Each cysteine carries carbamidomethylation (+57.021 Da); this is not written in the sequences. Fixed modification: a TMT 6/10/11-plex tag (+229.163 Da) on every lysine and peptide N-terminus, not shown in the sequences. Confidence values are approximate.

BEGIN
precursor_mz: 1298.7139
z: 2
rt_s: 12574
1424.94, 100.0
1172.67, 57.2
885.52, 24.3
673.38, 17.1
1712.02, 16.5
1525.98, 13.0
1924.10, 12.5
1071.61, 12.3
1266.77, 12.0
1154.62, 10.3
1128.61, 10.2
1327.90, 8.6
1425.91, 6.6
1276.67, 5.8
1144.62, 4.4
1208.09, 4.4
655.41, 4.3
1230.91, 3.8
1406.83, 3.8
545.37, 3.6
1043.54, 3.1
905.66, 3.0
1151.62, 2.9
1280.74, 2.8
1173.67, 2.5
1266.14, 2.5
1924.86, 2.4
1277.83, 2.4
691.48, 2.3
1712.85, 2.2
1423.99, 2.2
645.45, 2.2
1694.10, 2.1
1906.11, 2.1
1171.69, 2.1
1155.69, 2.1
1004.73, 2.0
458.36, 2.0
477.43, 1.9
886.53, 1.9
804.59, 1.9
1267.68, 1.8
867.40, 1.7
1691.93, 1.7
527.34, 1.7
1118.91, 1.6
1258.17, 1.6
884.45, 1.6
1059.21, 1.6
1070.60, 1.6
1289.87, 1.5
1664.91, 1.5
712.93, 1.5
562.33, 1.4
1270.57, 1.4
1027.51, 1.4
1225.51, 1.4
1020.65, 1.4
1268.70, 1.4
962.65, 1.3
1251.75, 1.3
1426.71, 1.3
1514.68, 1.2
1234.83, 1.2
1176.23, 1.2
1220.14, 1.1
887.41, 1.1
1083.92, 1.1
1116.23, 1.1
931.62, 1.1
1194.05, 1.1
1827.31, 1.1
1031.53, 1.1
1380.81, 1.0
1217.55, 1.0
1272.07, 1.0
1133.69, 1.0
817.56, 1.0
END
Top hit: EVSQPDWTPPPEVTLTLTK
Confidence in the match: 99%
Alternatives: none
Molecular formula: C113[13C]8H192N24[15N]2O36; Matched intensity: 76%; Bond coverage: 12 of 18; From protein: Protein disulfide-isomerase A4 (Pdia4, P38659); Protein's organism: Rattus norvegicus; Precursor neutral mass: 2595.413 Da; Residues whose order the peaks leave open: E1-S3, P5-D6, P11-E12, T16-L17, T18-K19
What each peak is: y2+ at 477.43, y4+ at 691.48, y5+ at 804.59, y6+ at 905.66, y7+ at 1004.73, y9+ at 1230.91, y10+ at 1327.90, y11+ at 1424.94, y12+ at 1525.98, y13+ at 1712.02, y15+ at 1924.10, b3+ at 545.37, b4+ at 673.38, b6+ at 885.52, b7+ at 1071.61, b8+ at 1172.67, b13+ at 1691.93, y11-H2O+ at 1406.83, y13-H2O+ at 1694.10, b4-H2O+ at 655.41, b8-H2O+ at 1154.62, a4+ at 645.45, a7+ at 1043.54, a8+ at 1144.62, b6+ M+1 at 886.53, b8+ M+1 at 1173.67, y11+ M+1 at 1425.91, y13+ M+1 at 1712.85

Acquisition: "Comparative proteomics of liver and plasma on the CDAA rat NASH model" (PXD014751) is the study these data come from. The origin of the sample is Rattus norvegicus. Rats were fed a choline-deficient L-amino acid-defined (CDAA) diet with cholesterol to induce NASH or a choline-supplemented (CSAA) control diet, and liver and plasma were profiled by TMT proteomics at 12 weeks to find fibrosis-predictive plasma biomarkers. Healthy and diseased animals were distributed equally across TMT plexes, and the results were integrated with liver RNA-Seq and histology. The sample: strain: Han Wistar (RjHan:WI); time: 12 weeks on diet; diet: CDAA and CSAA animals mixed in one TMT plex. enzyme=trypsin. Tandem mass spectra were obtained on Orbitrap Fusion Lumos by means of CID fragmentation. Fragment m/z values are accurate only to about 0.5.